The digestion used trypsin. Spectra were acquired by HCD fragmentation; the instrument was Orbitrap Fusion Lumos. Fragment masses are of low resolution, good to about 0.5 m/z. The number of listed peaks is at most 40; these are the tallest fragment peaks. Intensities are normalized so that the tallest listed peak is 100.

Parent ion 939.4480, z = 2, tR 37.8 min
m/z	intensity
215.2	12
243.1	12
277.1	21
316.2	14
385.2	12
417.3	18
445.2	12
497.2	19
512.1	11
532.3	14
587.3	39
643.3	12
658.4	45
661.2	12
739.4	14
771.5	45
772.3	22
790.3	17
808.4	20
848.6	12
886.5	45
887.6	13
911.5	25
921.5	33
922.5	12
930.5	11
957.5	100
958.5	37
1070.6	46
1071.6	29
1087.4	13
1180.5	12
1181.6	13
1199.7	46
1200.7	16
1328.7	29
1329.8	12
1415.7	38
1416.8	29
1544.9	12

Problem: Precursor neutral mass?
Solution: The expression (m/z − 1.00728) × 2 evaluates to 1876.881 Da.

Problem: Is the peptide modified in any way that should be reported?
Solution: Modifications to report: none.

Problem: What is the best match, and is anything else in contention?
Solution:
#1 EGFESEEIADLAGLNQR, 99%

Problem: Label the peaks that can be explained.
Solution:
m/z 957.5: y9
m/z 1070.6: y10
m/z 1199.7: y11
m/z 771.5: y7
m/z 658.4: y6
m/z 886.5: y8
m/z 587.3: y5
m/z 1415.7: y13
m/z 958.5: y9 M+1
m/z 921.5: b8
m/z 1328.7: y12
m/z 1416.8: y13 M+1
m/z 1071.6: y10 M+1
m/z 772.3: y7 M+1
m/z 808.4: b7
m/z 417.3: y3
m/z 790.3: b7-H2O
m/z 1200.7: y11 M+1
m/z 316.2: b3-H2O
m/z 532.3: b5-H2O
m/z 887.6: y8 M+1
m/z 1181.6: y11-H2O
m/z 445.2: b4-H2O
m/z 1544.9: y14
m/z 1329.8: y12 M+1
m/z 661.2: b6-H2O
m/z 922.5: b8 M+1
m/z 930.5: precursor-H2O++